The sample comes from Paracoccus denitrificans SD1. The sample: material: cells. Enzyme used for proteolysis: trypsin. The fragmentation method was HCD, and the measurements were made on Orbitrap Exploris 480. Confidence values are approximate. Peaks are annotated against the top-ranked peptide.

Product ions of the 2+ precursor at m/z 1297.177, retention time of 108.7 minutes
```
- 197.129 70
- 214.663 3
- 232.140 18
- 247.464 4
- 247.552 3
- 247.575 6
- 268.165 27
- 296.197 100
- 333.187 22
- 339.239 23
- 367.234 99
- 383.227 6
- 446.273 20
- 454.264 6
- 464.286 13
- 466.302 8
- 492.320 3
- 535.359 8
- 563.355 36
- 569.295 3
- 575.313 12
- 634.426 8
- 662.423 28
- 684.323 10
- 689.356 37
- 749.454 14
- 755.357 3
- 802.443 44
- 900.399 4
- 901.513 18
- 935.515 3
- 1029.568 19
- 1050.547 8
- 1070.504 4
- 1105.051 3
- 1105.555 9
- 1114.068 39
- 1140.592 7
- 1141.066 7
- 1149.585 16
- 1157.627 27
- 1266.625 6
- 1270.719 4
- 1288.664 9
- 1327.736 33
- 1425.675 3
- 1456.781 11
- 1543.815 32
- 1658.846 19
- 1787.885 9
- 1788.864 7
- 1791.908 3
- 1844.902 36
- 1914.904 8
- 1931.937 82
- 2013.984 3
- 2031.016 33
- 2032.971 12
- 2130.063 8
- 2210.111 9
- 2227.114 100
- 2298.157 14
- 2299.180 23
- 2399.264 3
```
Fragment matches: 232.140 = y2, 333.187 = y3, 446.273 = y4, 575.313 = y5, 689.356 = y6, 802.443 = y7, 901.513 = y8, 1029.568 = y9, 1157.627 = y10, 1270.719 = y11, 1327.736 = y12, 1456.781 = y13, 1543.815 = y14, 1658.846 = y15, 1787.885 = y16, 1844.902 = y17, 1931.937 = y18, 2031.016 = y19, 2130.063 = y20, 2227.114 = y21, 1114.068 = y21²⁺, 2298.157 = y22, 1149.585 = y22²⁺, 197.129 = b2, 296.197 = b3, 367.234 = b4, 464.286 = b5, 563.355 = b6, 662.423 = b7, 749.454 = b8, 935.515 = b10, 1050.547 = b11, 1266.625 = b13, 1791.908 = b18, 1140.592 = y10-NH3, 1914.904 = y18-NH3, 2013.984 = y19-NH3, 2210.111 = y21-NH3, 1105.051 = y21-H2O²⁺, 1105.555 = y21-NH3²⁺, 1141.066 = y22-NH3²⁺, 339.239 = a4, 535.359 = a6, 634.426 = a7, 1288.664 = prec-NH3²⁺, 268.165 = internal VAP, 383.227 = internal PVVS, 569.295 = internal PVVSGE, 2299.180 = y22 isotope
Match: PVVAPVVSGEDSEGLQQVLNELTGR, probability 0.99
Chemical formula: C111H185N31O40
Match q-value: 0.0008
Organism: Paracoccus denitrificans